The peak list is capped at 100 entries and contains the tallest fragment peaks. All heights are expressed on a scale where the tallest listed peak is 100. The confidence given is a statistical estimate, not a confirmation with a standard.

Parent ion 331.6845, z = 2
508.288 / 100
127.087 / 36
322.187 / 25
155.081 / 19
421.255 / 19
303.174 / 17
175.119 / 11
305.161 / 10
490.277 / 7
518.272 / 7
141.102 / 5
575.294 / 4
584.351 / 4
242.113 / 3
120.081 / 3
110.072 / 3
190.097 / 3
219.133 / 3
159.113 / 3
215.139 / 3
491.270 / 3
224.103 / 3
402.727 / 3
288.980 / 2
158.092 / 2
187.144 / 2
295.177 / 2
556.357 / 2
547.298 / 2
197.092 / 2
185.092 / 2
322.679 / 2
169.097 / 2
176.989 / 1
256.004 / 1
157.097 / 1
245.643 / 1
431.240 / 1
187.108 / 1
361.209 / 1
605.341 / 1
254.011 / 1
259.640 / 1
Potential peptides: {"GPSVFR": "98%"}
Modified residues: none | Chemical formula: C30H47N9O8 | Precursor error: -0.5 ppm | Protein match: Malonate--CoA ligase ACSF3, mitochondrial (ACSF3, Q4G176) | Taxon: Homo sapiens | Order not shown by the fragments: none
Fragment annotation:
- 175.119: y1+
- 322.187: y2+
- 421.255: y3+
- 508.288: y4+
- 605.341: y5+
- 303.174: y5++
- 155.081: b2+
- 242.113: b3+
- 158.092: y1-NH3+
- 305.161: y2-NH3+
- 490.277: y4-H2O+
- 245.643: y4-H2O++
- 224.103: b3-H2O+
- 127.087: a2+
- 322.679: p-H2O++
- 157.097: int. PS-CO
- 159.113: int. SV-CO
- 169.097: int. SV-H2O
- 185.092: int. PS
- 187.108: int. SV
- 120.081: imm. F

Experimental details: The sample was obtained from Homo sapiens. The proteins had been digested by trypsin. Fragmentation by HCD.